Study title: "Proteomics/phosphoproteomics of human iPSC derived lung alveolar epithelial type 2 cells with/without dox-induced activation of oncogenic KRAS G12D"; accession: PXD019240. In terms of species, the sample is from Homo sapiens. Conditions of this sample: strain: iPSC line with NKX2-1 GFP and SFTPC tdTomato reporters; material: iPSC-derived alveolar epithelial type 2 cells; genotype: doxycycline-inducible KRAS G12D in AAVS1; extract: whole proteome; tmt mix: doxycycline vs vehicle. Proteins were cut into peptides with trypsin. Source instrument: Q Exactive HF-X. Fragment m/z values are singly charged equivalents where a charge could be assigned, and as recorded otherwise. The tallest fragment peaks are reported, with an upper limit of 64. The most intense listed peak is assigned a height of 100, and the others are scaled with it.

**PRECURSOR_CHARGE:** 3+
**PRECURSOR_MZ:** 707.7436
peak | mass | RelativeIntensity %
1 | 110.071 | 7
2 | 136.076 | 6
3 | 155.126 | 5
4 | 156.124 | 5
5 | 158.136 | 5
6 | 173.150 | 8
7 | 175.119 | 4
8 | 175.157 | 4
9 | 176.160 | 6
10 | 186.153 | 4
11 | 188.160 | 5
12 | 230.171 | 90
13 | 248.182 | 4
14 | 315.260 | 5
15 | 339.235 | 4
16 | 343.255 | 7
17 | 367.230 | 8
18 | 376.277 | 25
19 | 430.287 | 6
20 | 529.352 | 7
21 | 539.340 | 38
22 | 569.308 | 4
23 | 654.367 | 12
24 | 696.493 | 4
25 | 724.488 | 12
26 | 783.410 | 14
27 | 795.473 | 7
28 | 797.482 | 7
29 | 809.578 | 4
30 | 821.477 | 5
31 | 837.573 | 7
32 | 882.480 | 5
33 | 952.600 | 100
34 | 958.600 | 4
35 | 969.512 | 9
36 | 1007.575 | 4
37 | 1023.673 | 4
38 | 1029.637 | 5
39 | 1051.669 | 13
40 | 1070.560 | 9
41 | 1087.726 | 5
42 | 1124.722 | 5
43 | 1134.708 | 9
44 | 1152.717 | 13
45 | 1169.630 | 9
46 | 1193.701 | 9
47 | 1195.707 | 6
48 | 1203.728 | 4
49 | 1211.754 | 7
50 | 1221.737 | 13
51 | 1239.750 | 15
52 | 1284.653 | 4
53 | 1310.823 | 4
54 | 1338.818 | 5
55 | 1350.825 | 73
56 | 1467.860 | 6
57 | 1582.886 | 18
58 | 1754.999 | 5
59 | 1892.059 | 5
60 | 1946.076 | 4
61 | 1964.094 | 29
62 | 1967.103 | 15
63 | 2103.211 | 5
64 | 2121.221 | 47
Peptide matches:
1) (tmt)-HK(tmt)LDVTSVEDYK(tmt)	near certain, 99%
Modified residues: a TMT 6/10/11-plex tag on the N-terminus, a TMT 6/10/11-plex tag on K2 and a TMT 6/10/11-plex tag on K12
Explained intensity: 67%
Bonds covered: 11 of 11
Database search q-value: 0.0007
Protein match: T-complex protein 1 subunit epsilon (CCT5, P48643)
Species: Homo sapiens
Precursor neutral mass: 2120.209 Da
Residues the ladder does not order: none
Peak identities:
y1	376.277
y2	539.340
y3	654.367
y4	783.410
y5	882.480
y6	969.512
y7	1070.560
y8	1169.630
y9	1284.653
y11	1754.999
b1	367.230
b2	724.488
b3	837.573
b4	952.600
b5	1051.669
b6	1152.717
b7	1239.750
b8	1338.818
b9	1467.860
b10	1582.886
b6-H2O	1134.708
b7-H2O	1221.737
a1	339.235
a2	696.493
a3	809.578
a5	1023.673
a6	1124.722
a7	1211.754
a8	1310.823
prec	2121.221
immonium H	110.071
immonium Y	136.076
tag ion	230.171